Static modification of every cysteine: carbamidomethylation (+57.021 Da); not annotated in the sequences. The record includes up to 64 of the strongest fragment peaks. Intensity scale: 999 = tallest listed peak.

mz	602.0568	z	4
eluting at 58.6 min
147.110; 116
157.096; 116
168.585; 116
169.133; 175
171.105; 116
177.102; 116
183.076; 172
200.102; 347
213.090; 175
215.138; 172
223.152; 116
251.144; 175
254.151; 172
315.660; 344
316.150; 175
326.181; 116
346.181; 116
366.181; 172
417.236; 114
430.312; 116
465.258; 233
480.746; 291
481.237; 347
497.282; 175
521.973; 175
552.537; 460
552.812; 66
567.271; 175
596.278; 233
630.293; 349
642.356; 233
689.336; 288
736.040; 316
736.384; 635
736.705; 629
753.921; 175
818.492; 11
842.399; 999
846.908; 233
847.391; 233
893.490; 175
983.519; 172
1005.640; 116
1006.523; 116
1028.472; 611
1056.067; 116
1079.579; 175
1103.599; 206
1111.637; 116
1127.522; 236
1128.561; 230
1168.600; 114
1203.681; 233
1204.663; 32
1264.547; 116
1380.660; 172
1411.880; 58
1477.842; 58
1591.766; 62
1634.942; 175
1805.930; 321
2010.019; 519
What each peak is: y3 346.18; y5^2+ 315.66; y7 842.40; y8 1028.47; y9 1127.52; y11^2+ 689.34; y13 1591.77; y14^2+ 846.91; y15 1805.93; y17 2010.02; y19^3+ 736.04; b2 200.10; b2-NH3 183.08; internal PVG 254.15; internal TVD 316.15
Rank 1: AQPVGFLTVDLHVWPDFHGNR (0.99)
PTMs: none | Elemental formula: C112H161N31O29 | Calculated mass: 2404.2076 Da | Error: -4.0 ppm | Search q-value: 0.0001 | Neutral mass: 2404.198 Da

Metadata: The proteins were cleaved with trypsin.